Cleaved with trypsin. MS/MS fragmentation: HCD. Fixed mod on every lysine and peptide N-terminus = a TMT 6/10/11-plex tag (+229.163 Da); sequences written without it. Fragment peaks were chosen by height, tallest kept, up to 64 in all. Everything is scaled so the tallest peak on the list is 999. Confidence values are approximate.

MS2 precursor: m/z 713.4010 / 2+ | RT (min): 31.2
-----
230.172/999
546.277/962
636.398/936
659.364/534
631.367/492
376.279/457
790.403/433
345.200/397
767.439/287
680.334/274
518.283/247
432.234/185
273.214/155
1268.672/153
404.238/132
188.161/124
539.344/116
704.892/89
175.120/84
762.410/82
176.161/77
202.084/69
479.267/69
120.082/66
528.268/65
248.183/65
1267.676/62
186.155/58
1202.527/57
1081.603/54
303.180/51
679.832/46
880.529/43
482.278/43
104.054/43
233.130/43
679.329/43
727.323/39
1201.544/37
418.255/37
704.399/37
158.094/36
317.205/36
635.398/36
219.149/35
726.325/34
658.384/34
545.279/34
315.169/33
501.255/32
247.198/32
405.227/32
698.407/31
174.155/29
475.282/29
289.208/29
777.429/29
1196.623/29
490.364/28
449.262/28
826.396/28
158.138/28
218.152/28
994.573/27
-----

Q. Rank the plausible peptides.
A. DSNIMPYK
Confidence: very strong
Lower-ranked matches: nothing close

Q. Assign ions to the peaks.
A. 376.279: y(1), 539.344: y(2), 636.398: y(3), 767.439: y(4), 880.529: y(5), 994.573: y(6), 1081.603: y(7), 345.200: b(1), 432.234: b(2), 546.277: b(3), 659.364: b(4), 790.403: b(5), 528.268: b(3)-H2O, 317.205: a(1), 404.238: a(2), 518.283: a(3), 631.367: a(4), 762.410: a(5), 704.399: precursor-H2O++, 704.892: precursor-NH3++, 202.084: int SN, 315.169: int SNI, 104.054: imm(M), 230.172: tag ion